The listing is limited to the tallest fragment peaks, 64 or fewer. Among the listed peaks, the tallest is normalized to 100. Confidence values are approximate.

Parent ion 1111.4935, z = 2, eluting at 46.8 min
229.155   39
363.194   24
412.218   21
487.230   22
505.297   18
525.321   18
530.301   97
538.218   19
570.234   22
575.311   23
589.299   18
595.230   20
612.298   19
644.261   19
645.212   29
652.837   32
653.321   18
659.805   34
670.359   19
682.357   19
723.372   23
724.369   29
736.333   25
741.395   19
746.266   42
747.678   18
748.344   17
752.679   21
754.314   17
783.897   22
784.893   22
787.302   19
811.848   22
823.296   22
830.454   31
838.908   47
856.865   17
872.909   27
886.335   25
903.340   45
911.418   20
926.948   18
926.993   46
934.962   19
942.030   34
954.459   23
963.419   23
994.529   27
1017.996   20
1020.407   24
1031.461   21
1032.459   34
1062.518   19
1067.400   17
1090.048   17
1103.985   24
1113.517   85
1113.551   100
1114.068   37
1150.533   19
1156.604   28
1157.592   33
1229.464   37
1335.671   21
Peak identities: y5+ (505.297), y8+ (830.454), y10+ (1156.604), b8+ (903.340), b10+ (1229.464)
Proposed sequence: YSDDYTSAYYYPDLSASIK, high
Modifications: none
Calculated monoisotopic mass: 2220.9739 Da
Intensity explained: 9%
Bond coverage: 5 of 18
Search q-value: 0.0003
Neutral mass: 2220.972 Da

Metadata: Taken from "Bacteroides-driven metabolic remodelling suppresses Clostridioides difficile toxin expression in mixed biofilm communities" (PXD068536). This sample is of Phocaeicola dorei CL02T00C15 origin. The proteins underwent trypsin digestion. Data acquired on timsTOF Pro.